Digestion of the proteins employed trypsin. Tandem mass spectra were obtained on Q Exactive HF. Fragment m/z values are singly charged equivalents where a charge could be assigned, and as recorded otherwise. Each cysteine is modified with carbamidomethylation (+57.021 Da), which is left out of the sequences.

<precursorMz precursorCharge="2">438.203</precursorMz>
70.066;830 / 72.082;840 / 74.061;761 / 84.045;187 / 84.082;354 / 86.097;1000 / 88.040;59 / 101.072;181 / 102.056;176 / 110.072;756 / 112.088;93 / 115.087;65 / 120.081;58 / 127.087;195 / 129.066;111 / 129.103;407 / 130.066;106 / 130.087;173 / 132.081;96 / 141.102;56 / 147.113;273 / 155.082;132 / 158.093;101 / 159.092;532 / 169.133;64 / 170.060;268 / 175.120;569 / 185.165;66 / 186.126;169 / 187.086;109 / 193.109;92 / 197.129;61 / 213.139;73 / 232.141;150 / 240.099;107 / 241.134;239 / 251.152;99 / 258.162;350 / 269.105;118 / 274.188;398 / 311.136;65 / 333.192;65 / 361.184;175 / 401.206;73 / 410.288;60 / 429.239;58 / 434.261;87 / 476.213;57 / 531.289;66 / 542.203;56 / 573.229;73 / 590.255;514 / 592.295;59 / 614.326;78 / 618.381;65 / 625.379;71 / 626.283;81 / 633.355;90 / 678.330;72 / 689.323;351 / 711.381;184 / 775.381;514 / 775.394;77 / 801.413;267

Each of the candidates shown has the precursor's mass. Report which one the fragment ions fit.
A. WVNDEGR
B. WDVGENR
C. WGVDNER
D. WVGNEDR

Candidate A: WVNDEGR. Series b and y, matched ions: 6 for A, 2 for B, 2 for C and 3 for D.

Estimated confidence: 99%
Labelled peaks:
  72.08 immonium V
  84.05 immonium E-H2O
  88.04 immonium D
  102.06 immonium E
  112.09 immonium R-NH3
  158.09 y1-NH3
  159.09 immonium W
  175.12 y1
  232.14 y2
  258.16 a2
  361.18 y3
  476.21 y4
  573.23 y5-NH3
  590.26 y5
  689.32 y6